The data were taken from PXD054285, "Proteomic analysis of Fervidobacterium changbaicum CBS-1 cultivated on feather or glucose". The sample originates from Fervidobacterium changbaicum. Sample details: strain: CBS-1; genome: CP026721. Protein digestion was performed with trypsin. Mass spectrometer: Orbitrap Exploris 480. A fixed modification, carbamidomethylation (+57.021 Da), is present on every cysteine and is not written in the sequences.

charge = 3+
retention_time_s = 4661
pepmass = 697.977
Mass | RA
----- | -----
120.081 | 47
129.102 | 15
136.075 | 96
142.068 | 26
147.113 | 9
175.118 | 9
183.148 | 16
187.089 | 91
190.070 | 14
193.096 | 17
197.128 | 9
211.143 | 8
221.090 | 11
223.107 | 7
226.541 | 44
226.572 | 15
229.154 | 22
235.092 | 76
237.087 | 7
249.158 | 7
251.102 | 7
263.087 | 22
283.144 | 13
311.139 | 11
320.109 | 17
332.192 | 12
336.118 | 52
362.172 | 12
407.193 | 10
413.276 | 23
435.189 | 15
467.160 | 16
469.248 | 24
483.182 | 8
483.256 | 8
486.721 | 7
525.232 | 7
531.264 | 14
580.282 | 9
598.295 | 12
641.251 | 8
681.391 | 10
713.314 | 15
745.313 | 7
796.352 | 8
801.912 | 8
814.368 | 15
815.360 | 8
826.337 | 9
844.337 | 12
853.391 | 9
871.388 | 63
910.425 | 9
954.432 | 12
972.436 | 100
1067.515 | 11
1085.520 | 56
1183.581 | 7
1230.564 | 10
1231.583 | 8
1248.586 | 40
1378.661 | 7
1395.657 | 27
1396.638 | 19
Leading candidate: MMGYDVFYLTGTDEHGQK, probability 99%
Chemical formula: C92H134N22O30S2; Calculated mass: 2090.9078 Da; From protein: Methionine--tRNA ligase (metG, A0ABX5QQR1); Location: 37-54; Taxon: Fervidobacterium changbaicum
Labelled peaks:
972.44  y9
136.08  immonium Y
235.09  a2
871.39  y8
1085.52  y10
336.12  int. GYD
120.08  immonium F
1248.59  y11
1395.66  y12
469.25  y4
263.09  b2
193.10  int. GY-CO
320.11  b3
467.16  int. MGYD
713.31  y6
129.10  y1-H2O
435.19  int. GYDV
814.37  y7
283.14  int. FY-CO
362.17  int. DVF
332.19  y3
954.43  y9-H2O
598.30  y5
844.34  b7
311.14  int. FY
1067.52  y10-H2O
221.09  int. GY
1230.56  y11-H2O
826.34  b7-H2O
147.11  y1
580.28  y5-H2O
483.18  int. TDEH
796.35  y7-H2O
486.72  y9++
525.23  int. YDVF